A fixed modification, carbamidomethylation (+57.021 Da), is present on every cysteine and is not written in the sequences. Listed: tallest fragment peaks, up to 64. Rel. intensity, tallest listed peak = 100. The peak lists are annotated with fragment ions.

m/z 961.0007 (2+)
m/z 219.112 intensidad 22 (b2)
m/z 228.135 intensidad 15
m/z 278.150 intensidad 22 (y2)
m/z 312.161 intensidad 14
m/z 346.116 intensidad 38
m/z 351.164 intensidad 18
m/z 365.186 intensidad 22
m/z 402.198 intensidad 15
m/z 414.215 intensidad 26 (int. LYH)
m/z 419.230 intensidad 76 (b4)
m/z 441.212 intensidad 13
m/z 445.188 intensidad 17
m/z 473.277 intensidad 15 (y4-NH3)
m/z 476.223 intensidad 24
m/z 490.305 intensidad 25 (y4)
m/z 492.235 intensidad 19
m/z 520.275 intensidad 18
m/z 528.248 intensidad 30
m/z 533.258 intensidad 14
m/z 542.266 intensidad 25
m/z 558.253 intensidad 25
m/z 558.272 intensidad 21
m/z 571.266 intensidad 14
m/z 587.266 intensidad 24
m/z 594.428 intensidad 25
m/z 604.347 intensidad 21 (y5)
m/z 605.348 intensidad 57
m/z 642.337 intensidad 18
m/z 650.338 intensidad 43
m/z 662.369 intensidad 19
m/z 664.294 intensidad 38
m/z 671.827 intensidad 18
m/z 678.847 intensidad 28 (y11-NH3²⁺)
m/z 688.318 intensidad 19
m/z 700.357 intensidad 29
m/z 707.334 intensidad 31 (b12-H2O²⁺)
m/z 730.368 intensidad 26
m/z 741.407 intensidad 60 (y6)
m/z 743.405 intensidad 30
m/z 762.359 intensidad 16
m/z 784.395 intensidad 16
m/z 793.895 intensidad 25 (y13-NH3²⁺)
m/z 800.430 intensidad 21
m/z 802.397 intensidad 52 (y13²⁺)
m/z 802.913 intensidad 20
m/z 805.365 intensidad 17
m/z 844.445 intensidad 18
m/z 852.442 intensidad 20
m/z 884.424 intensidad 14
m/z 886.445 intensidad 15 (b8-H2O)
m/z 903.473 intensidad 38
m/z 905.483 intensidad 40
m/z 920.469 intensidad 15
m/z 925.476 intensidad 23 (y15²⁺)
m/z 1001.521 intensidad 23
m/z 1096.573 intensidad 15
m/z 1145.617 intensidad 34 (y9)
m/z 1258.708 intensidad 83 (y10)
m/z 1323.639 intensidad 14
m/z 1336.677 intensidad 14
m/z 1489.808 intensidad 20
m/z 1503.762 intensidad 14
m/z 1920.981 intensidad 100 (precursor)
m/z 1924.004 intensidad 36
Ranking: {"AFVTEDIQLYHNLVMK": "99%"}
Modifications: none
Chemical formula: C88H137N21O25S
Calculated monoisotopic mass: 1919.9815 Da
Precursor mass error: +2.8 ppm
Intensity explained: 38%
Cleavages seen: 10 of 15
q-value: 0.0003
Protein match: Selenoprotein M (Selenom, Q8VHC3)
Position in protein: 58-73
Organism: Mus musculus

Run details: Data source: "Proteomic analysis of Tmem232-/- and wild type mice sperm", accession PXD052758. This sample is of Mus musculus origin. Conditions of this sample: material: sperm from caudal epididymis; time: 8 weeks old; multiplexed genotypes: Tmem232 knockout and wild type. Protease: trypsin. Run on timsTOF Pro. Fragments with a clear isotope pattern were recalculated as singly charged ions.